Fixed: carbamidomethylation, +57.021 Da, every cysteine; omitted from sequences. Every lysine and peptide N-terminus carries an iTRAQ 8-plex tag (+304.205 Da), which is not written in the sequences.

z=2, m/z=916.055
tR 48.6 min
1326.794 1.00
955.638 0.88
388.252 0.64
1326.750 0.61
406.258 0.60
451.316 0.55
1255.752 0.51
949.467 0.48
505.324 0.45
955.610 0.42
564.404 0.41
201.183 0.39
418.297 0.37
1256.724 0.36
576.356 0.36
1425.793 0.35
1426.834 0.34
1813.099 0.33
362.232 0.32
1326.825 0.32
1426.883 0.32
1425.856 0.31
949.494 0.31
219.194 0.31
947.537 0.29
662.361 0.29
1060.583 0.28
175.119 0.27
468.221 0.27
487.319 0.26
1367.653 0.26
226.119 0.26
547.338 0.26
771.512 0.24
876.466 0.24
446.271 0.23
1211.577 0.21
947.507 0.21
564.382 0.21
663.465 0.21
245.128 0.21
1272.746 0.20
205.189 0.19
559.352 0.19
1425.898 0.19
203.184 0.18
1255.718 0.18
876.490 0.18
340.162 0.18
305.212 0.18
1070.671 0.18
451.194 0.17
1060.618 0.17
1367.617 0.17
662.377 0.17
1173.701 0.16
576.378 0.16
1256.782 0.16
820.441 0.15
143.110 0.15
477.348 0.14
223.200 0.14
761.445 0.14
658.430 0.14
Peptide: TVAGQDAIIVLLGTR [0.99]
Mods: only the fixed ones
Chemical formula: C74[13C]7H143N22[15N]O24
Intensity explained: 38%
Cleavages seen: 11 of 14
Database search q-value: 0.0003
Protein match: NAD(P)-binding domain-containing protein (BLVRB, A0ABI8AMX9)
Residues: 86-100
Taxon: Felis catus
Neutral mass: 1830.095 Da
Order taken from the database: G4-Q5, L12-T14
Peak annotations: 175.119 y1; 305.212 whole tag; 406.258 b1; 446.271 y4; 487.319 b2-H2O; 505.324 b2; 559.352 y5; 576.356 b3; 658.430 y6; 761.445 b5; 771.512 y7; 876.466 b6; 947.507 b7; 955.638 y9; 1060.583 b8; 1070.671 y10; 1173.701 b9; 1255.718 b10-NH3; 1255.752 y12; 1272.746 b10; 1326.794 y13; 1425.856 y14

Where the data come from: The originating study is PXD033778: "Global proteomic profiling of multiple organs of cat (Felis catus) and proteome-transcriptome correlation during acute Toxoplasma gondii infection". The sample derives from Felis catus. Experimental condition: time: 7 days post-infection. The sample was digested using trypsin. For these measurements the instrument was TripleTOF 5600.